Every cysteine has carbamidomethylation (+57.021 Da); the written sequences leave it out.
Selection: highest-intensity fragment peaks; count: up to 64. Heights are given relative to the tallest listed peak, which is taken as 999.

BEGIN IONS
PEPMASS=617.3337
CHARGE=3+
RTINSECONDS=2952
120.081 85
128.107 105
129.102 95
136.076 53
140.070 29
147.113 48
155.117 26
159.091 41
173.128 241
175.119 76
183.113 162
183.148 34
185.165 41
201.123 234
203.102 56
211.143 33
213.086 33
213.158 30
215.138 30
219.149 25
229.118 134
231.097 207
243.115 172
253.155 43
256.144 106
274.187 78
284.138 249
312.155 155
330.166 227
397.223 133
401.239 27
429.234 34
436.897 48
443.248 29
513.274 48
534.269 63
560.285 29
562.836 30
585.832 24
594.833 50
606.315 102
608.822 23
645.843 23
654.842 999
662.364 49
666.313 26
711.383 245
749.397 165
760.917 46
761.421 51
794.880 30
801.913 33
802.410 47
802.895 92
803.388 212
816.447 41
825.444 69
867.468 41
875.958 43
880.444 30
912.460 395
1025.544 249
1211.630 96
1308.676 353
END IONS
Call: VTEVLPWIYSKMEVR
How sure: 0.99
Modifications: none
Molecular formula: C86H136N20O23S
Explained intensity: 79%
Bonds covered: 13 of 14
Neutral mass: 1848.979 Da
Stretches of unproven order: M12-E13
Labelled peaks:
Y immonium	136.076
W immonium	159.091
a2+	173.128
y1+	175.119
b2-H2O+	183.113
int(LP-CO)	183.148
int(VL-CO)	185.165
b2+	201.123
int(TE-CO)	203.102
int(LP)	211.143
int(TE-H2O)	213.086
int(VL)	213.158
int(EV)	229.118
int(TE)	231.097
int(PW-CO)	256.144
y2+	274.187
int(PW)	284.138
b3-H2O+	312.155
b3+	330.166
int(LPW)	397.223
a4+	401.239
b4+	429.234
int(TEVL)	443.248
y8++	513.274
y4+	534.269
int(PWIY)	560.285
y9++	606.315
y10++	654.842
y5+	662.364
y11++	711.383
y6+	749.397
y12++	760.917
y12++ iso1	761.421
b7+	825.444
y14++	875.958
y7+	912.460
y8+	1025.544
y9+	1211.630
y10+	1308.676

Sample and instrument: Sample details: run type: standard. MS2 fragmentation method: HCD. Origin: chemical peptide synthesis.